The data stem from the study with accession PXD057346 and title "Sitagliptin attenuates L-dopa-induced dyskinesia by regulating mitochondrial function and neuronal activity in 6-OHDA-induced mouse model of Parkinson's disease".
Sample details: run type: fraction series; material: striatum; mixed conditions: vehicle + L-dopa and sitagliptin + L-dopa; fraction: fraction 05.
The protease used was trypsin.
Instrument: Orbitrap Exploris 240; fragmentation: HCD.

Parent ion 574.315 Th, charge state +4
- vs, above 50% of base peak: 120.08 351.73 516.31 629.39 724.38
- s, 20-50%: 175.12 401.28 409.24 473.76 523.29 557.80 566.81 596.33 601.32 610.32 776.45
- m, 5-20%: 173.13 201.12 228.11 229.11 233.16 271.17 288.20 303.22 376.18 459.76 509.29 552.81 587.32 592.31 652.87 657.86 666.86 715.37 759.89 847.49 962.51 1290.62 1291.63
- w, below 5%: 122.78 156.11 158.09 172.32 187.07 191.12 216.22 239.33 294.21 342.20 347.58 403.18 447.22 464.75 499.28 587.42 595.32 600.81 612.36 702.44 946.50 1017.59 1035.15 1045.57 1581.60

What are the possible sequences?
1) [TMT6plex]-K[TMT6plex]N[Deamidated]DEVSSLDAFLDLIR [99%]

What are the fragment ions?
120.08: F immonium, 158.09: y(1)-17, 173.13: int. SL-28, 175.12: y(1), 187.07: int. DA, 201.12: int. SL, 229.11: int. EV, 271.17: y(2)-17, 288.20: y(2), 294.21: b(1)(2+), 342.20: int. LDL, 351.73: b(2)(2+), 376.18: int. FLD, 401.28: y(3), 403.18: int. EVSS, 409.24: b(3)(2+), 447.22: int. LDAF, 464.75: b(4)-18(2+), 473.76: b(4)(2+), 499.28: y(4)-17, 516.31: y(4), 523.29: b(5)(2+), 557.80: b(6)-18(2+), 566.81: b(6)(2+), 587.42: b(1), 601.32: b(7)-18(2+), 610.32: b(7)(2+), 612.36: y(5)-17, 629.39: y(5), 657.86: b(8)-18(2+), 666.86: b(8)(2+), 702.44: b(2), 715.37: b(9)-18(2+), 724.38: b(9)(2+), 759.89: b(10)(2+), 776.45: y(6), 847.49: y(7), 946.50: b(4), 962.51: y(8), 1045.57: b(5)

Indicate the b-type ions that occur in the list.
b1, b2, b3, b4, b5, b6, b7, b8, b9 and b10.